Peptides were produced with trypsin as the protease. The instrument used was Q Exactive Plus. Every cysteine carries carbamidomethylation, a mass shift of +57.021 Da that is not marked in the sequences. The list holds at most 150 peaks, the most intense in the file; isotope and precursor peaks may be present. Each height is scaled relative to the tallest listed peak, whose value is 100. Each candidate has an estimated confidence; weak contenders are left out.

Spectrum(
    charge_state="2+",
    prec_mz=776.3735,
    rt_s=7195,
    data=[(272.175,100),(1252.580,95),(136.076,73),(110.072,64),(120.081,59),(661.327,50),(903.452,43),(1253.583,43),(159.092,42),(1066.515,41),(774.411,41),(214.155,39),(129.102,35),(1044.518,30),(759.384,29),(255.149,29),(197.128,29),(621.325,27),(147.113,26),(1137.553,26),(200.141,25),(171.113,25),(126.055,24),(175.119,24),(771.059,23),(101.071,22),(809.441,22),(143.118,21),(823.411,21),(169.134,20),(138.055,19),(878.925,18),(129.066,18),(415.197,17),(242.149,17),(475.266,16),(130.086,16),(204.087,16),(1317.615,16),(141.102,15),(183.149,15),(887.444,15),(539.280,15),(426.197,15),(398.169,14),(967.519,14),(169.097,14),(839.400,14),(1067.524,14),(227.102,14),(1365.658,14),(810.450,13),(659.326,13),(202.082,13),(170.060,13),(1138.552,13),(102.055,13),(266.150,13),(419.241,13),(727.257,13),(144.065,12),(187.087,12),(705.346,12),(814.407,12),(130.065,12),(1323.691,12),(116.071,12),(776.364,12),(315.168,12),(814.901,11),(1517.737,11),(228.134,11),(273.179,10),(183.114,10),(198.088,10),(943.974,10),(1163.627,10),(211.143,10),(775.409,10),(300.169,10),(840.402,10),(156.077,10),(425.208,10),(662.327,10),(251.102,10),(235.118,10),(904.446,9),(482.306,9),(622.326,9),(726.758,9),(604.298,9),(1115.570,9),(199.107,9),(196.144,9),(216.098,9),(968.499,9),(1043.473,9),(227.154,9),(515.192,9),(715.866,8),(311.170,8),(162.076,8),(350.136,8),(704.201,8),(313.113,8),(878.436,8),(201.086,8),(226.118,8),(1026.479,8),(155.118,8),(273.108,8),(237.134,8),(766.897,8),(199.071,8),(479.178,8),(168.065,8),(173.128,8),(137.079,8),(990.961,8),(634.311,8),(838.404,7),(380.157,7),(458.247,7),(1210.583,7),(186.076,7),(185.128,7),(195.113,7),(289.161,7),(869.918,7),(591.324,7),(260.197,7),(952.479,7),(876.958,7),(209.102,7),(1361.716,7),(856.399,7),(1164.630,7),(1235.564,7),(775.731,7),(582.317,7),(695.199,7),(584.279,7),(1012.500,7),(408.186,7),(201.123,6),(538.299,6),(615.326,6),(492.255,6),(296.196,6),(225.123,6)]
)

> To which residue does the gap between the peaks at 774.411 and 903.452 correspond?
Observed difference: 129.041. Matching residue: glutamate (E). Residue mass: 129.043.

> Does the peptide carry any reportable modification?
No, none.

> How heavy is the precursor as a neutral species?
In daltons, 1550.732, from (m/z − 1.00728) × 2.

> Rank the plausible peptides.
1. WIDAYELGESVNR [99%]

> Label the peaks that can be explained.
[(175.119, "y1 +R"), (289.161, "y2 +N"), (475.266, "y4 +SV"), (604.298, "y5 +E"), (661.327, "y6 +G"), (774.411, "y7 +L"), (903.452, "y8 +E"), (1066.515, "y9 +Y"), (1137.553, "y10 +A"), (1252.580, "y11 +D"), (1365.658, "y12 +I"), (300.169, "b2 +WI"), (415.197, "b3 +D"), (1235.564, "y11-NH3"), (272.175, "a2"), (350.136, "DAY internal"), (479.178, "DAYE internal"), (102.055, "imm E"), (136.076, "imm Y"), (159.092, "imm W"), (137.079, "imm Y M+1"), (273.179, "a2 M+1"), (662.327, "y6 M+1"), (775.409, "y7 M+1"), (1067.524, "y9 M+1"), (1138.552, "y10 M+1"), (1253.583, "y11 M+1")]